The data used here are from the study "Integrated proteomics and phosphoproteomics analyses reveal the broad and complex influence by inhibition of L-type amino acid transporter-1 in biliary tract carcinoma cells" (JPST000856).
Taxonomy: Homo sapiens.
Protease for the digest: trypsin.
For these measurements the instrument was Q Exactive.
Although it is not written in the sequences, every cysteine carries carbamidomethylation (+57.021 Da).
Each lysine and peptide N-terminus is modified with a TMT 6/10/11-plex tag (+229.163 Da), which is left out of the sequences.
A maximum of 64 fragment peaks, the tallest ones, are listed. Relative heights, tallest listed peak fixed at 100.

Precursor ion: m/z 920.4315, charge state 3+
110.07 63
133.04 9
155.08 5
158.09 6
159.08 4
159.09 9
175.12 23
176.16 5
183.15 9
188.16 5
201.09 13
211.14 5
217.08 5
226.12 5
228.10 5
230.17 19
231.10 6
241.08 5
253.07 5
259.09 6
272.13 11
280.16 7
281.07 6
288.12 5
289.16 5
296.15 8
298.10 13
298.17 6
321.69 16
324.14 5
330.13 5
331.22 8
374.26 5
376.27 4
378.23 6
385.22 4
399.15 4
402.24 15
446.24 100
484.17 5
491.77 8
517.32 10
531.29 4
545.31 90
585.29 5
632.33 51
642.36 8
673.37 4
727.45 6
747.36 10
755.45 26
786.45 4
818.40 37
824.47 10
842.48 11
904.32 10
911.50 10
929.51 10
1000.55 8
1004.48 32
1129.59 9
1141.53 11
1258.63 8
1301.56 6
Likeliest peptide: TDVPLSSAEEAECHWADTELNR
Estimated confidence: very strong
Also possible: none close
Elemental formula: C113[13C]4H180N31[15N]O43S; Calculated monoisotopic mass: 2758.2707 Da; Precursor error: +0.7 ppm; Explained intensity: 88%; Organism: Homo sapiens
Fragment assignments:
m/z 175.12: y1
m/z 289.16: y2
m/z 402.24: y3
m/z 531.29: y4
m/z 632.33: y5
m/z 747.36: y6
m/z 818.40: y7
m/z 1004.48: y8
m/z 1141.53: y9
m/z 1301.56: y10
m/z 331.22: b1
m/z 446.24: b2
m/z 545.31: b3
m/z 642.36: b4
m/z 755.45: b5
m/z 842.48: b6
m/z 929.51: b7
m/z 1000.55: b8
m/z 1129.59: b9
m/z 1258.63: b10
m/z 158.09: y1-NH3
m/z 272.13: y2-NH3
m/z 385.22: y3-NH3
m/z 824.47: b6-H2O
m/z 911.50: b7-H2O
m/z 517.32: a3
m/z 727.45: a5
m/z 159.08: internal SA
m/z 183.15: internal PL-CO
m/z 201.09: internal AE
m/z 211.14: internal PL
m/z 217.08: internal DT
m/z 231.10: internal TE
m/z 241.08: internal EE-H2O
m/z 259.09: internal EE
m/z 280.16: internal PLS-H2O
m/z 288.12: internal SAE
m/z 296.15: internal HW-CO
m/z 298.10: internal CH
m/z 298.17: internal PLS
m/z 324.14: internal HW
m/z 330.13: internal AEE
m/z 484.17: internal CHW
m/z 585.29: internal PLSSAE
m/z 110.07: imm(H)
m/z 133.04: imm(C(cam))
m/z 159.09: imm(W)
m/z 230.17: whole tag